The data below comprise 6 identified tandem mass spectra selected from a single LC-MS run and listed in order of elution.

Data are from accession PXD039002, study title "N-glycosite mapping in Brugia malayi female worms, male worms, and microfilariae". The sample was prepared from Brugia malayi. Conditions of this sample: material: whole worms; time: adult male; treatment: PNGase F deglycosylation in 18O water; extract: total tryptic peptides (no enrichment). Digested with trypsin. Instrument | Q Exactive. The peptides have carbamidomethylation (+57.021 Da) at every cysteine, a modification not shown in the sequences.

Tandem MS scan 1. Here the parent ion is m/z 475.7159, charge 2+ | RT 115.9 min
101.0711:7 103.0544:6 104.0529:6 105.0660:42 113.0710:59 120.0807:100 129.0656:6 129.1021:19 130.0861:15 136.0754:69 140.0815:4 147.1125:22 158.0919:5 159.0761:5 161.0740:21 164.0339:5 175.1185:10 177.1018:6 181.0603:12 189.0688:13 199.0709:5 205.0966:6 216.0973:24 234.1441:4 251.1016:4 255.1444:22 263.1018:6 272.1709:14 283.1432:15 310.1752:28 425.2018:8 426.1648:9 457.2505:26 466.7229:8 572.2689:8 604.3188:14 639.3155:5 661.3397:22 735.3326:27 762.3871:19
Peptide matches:
- SQYFDYK 99%
Chemical formula: C45H59N9O14
Theoretical neutral mass: 949.4181 Da
Neutral mass: 949.417 Da
Assignments:
101.0711 7 immonium Q
103.0544 6 ?
104.0529 6 ?
105.0660 42 ?
113.0710 59 ?
120.0807 100 immonium F
129.0656 6 ?
129.1021 19 y(1)-H2O+
130.0861 15 y(1)-NH3+
136.0754 69 immonium Y
140.0815 4 ?
147.1125 22 y(1)+
158.0919 5 ?
159.0761 5 ?
161.0740 21 ?
164.0339 5 ?
175.1185 10 ?
177.1018 6 ?
181.0603 12 ?
189.0688 13 ?
199.0709 5 b(2)-NH3+
205.0966 6 ?
216.0973 24 b(2)+
234.1441 4 ?
251.1016 4 ?
255.1444 22 ?
263.1018 6 int. FD
272.1709 14 ?
283.1432 15 ?
310.1752 28 y(2)+
425.2018 8 y(3)+
426.1648 9 int. YFD
457.2505 26 ?
466.7229 8 ?
572.2689 8 y(4)+
604.3188 14 ?
639.3155 5 ?
661.3397 22 ?
735.3326 27 y(5)+
762.3871 19 ?
Probably co-isolated: GMTGFGQPR, charge 2, m/z 475.73; its peaks: 175.12 y(1)+; 189.07 b(2)+; 272.17 y(2)+; 457.25 y(4)+; 604.32 y(5)+; 661.34 y(6)+; 762.39 y(7)+

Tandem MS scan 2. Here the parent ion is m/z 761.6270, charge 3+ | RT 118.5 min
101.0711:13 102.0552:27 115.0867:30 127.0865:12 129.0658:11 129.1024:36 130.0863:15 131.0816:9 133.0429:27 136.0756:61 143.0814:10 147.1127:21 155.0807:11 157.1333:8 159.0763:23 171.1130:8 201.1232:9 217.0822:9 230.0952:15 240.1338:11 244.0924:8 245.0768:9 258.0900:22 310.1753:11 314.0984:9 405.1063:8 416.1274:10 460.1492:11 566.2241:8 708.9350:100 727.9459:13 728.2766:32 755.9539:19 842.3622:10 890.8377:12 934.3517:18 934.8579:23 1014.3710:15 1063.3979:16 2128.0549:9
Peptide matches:
- TGPCSDENQYCEKEDCYK 90%
Chemical formula: C91H135N25O38S3
Theoretical neutral mass: 2281.8562 Da
Neutral mass: 2281.859 Da
Assignments:
101.0711 13 immonium Q
102.0552 27 immonium E
115.0867 30 ?
127.0865 12 ?
129.0658 11 ?
129.1024 36 y(1)-H2O+
130.0863 15 y(1)-NH3+
131.0816 9 a(2)+
133.0429 27 immonium C(cam)
136.0756 61 immonium Y
143.0814 10 ?
147.1127 21 y(1)+
155.0807 11 ?
157.1333 8 ?
159.0763 23 b(2)+
171.1130 8 ?
201.1232 9 ?
217.0822 9 ?
230.0952 15 ?
240.1338 11 ?
244.0924 8 ?
245.0768 9 ?
258.0900 22 ?
310.1753 11 y(2)+
314.0984 9 ?
405.1063 8 int. EDC
416.1274 10 ?
460.1492 11 int. PCSD
566.2241 8 y(8)++
708.9350 100 y(16)+++
727.9459 13 y(17)+++
728.2766 32 y(17)+++ isotope
755.9539 19 precursor-NH3+++
842.3622 10 y(6)+
890.8377 12 y(13)++
934.3517 18 y(14)++
934.8579 23 y(14)++ isotope
1014.3710 15 y(15)++
1063.3979 16 ?
2128.0549 9 ?

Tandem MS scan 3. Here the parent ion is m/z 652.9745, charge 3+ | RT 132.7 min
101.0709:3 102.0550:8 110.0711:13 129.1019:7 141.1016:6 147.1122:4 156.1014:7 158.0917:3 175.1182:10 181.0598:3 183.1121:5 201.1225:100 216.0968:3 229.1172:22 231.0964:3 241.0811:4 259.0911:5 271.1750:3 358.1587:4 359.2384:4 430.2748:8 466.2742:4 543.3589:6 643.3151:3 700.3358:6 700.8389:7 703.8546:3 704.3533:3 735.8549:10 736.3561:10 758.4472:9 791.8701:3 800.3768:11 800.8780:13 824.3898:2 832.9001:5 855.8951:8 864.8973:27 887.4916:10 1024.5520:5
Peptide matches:
- DIEEANM[+15.9949]NHESQLAALR 99%
Chemical formula: C79H129N25O31S
Theoretical neutral mass: 1955.9007 Da
Neutral mass: 1955.902 Da
Assignments:
101.0709 3 immonium Q
102.0550 8 immonium E
110.0711 13 immonium H
129.1019 7 ?
141.1016 6 ?
147.1122 4 ?
156.1014 7 ?
158.0917 3 y(1)-NH3+
175.1182 10 y(1)+
181.0598 3 ?
183.1121 5 ?
201.1225 100 a(2)+
216.0968 3 int. SQ
229.1172 22 b(2)+
231.0964 3 int. EE-CO
241.0811 4 int. EE-H2O
259.0911 5 int. EE
271.1750 3 y(2)-NH3+
358.1587 4 b(3)+
359.2384 4 y(3)+
430.2748 8 y(4)+
466.2742 4 ?
543.3589 6 y(5)+
643.3151 3 y(11)++
700.3358 6 y(12)++
700.8389 7 y(12)++ isotope
703.8546 3 y(13)-CH4SO++
704.3533 3 y(13)-CH4SO++ isotope
735.8549 10 y(13)++
736.3561 10 y(13)++ isotope
758.4472 9 y(7)+
791.8701 3 y(14)-NH3++
800.3768 11 y(14)++
800.8780 13 y(14)++ isotope
824.3898 2 ?
832.9001 5 y(15)-CH4SO++
855.8951 8 y(15)-H2O++
864.8973 27 y(15)++
887.4916 10 y(8)+
1024.5520 5 y(9)+

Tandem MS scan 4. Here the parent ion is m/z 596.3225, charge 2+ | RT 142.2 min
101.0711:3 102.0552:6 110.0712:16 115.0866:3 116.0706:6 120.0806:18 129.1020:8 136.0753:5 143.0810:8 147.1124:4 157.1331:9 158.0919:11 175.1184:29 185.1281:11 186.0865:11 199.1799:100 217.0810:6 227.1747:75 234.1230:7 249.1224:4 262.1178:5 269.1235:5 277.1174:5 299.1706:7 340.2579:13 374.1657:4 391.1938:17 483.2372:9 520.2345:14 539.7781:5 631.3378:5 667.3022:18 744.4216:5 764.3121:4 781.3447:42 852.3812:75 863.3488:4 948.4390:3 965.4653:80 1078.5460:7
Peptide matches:
- LLLANFESER 99%
Chemical formula: C53H86N14O17
Theoretical neutral mass: 1190.6295 Da
Neutral mass: 1190.630 Da
Assignments:
101.0711 3 ?
102.0552 6 immonium E
110.0712 16 ?
115.0866 3 ?
116.0706 6 ?
120.0806 18 immonium F
129.1020 8 ?
136.0753 5 ?
143.0810 8 ?
147.1124 4 ?
157.1331 9 int. LA-CO
158.0919 11 y(1)-NH3+
175.1184 29 y(1)+
185.1281 11 int. LA
186.0865 11 int. AN
199.1799 100 a(2)+
217.0810 6 int. ES
227.1747 75 b(2)+
234.1230 7 int. NF-CO
249.1224 4 int. FE-CO
262.1178 5 int. NF
269.1235 5 ?
277.1174 5 int. FE
299.1706 7 int. LAN
340.2579 13 b(3)+
374.1657 4 y(3)-NH3+
391.1938 17 y(3)+
483.2372 9 y(8)++
520.2345 14 y(4)+
539.7781 5 y(9)++
631.3378 5 ?
667.3022 18 y(5)+
744.4216 5 ?
764.3121 4 y(6)-NH3+
781.3447 42 y(6)+
852.3812 75 y(7)+
863.3488 4 ?
948.4390 3 y(8)-NH3+
965.4653 80 y(8)+
1078.5460 7 y(9)+

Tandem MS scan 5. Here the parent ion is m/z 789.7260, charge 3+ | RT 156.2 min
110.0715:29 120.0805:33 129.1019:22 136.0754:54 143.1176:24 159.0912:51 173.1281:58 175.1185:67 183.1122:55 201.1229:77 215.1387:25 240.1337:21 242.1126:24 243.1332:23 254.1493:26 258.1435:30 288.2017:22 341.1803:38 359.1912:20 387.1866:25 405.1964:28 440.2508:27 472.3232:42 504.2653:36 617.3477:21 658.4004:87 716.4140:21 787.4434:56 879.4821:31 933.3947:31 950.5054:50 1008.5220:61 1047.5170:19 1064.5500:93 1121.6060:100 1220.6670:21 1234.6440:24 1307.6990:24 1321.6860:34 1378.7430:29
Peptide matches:
- LTCTVEGGDISGINYEWALLR 99%
Chemical formula: C104H163N27O34S
Theoretical neutral mass: 2366.1576 Da
Neutral mass: 2366.156 Da
Assignments:
110.0715 29 ?
120.0805 33 ?
129.1019 22 ?
136.0754 54 immonium Y
143.1176 24 ?
159.0912 51 immonium W
173.1281 58 ?
175.1185 67 y(1)+
183.1122 55 ?
201.1229 77 ?
215.1387 25 b(2)+
240.1337 21 int. ISG-H2O
242.1126 24 ?
243.1332 23 ?
254.1493 26 ?
258.1435 30 int. ISG
288.2017 22 y(2)+
341.1803 38 ?
359.1912 20 ?
387.1866 25 int. TVEG
405.1964 28 ?
440.2508 27 ?
472.3232 42 y(4)+
504.2653 36 ?
617.3477 21 ?
658.4004 87 y(5)+
716.4140 21 ?
787.4434 56 y(6)+
879.4821 31 ?
933.3947 31 b(9)+
950.5054 50 y(7)+
1008.5220 61 ?
1047.5170 19 y(8)-NH3+
1064.5500 93 y(8)+
1121.6060 100 ?
1220.6670 21 ?
1234.6440 24 y(10)+
1307.6990 24 ?
1321.6860 34 y(11)+
1378.7430 29 ?
Probably co-isolated: VTASVLEYVLVEEK, charge 2, m/z 789.94; its peaks: 201.12 b(2)+; 359.19 b(4)+; 405.20 y(3)+; 504.27 y(4)+; 617.35 y(5)+; 716.41 y(6)+; 879.48 y(7)+; 1008.52 y(8)+; 1121.61 y(9)+; 1220.67 y(10)+; 1307.70 y(11)+; 1378.74 y(12)+

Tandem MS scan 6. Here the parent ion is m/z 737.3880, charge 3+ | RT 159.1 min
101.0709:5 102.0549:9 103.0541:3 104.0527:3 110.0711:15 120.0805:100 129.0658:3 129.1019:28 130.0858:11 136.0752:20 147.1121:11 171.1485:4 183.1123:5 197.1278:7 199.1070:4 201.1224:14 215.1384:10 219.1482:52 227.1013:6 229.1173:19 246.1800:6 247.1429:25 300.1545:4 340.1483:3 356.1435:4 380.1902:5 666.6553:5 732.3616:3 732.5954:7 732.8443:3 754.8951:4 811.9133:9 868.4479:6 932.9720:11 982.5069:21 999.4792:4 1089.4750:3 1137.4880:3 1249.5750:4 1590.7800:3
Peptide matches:
- FVVEIDAYQFRPEEIQVK 90%
Chemical formula: C103H156N24O30
Theoretical neutral mass: 2209.1419 Da
Neutral mass: 2209.142 Da
Assignments:
101.0709 5 immonium Q
102.0549 9 immonium E
103.0541 3 ?
104.0527 3 ?
110.0711 15 ?
120.0805 100 immonium F
129.0658 3 ?
129.1019 28 y(1)-H2O+
130.0858 11 y(1)-NH3+
136.0752 20 immonium Y
147.1121 11 y(1)+
171.1485 4 ?
183.1123 5 ?
197.1278 7 ?
199.1070 4 int. PE-CO
201.1224 14 int. VE-CO
215.1384 10 ?
219.1482 52 a(2)+
227.1013 6 int. PE
229.1173 19 int. VE
246.1800 6 y(2)+
247.1429 25 b(2)+
300.1545 4 int. IDA
340.1483 3 ?
356.1435 4 int. PEE
380.1902 5 ?
666.6553 5 ?
732.3616 3 ?
732.5954 7 ?
732.8443 3 ?
754.8951 4 ?
811.9133 9 y(13)++
868.4479 6 y(14)++
932.9720 11 y(15)++
982.5069 21 y(16)++
999.4792 4 ?
1089.4750 3 ?
1137.4880 3 ?
1249.5750 4 ?
1590.7800 3 ?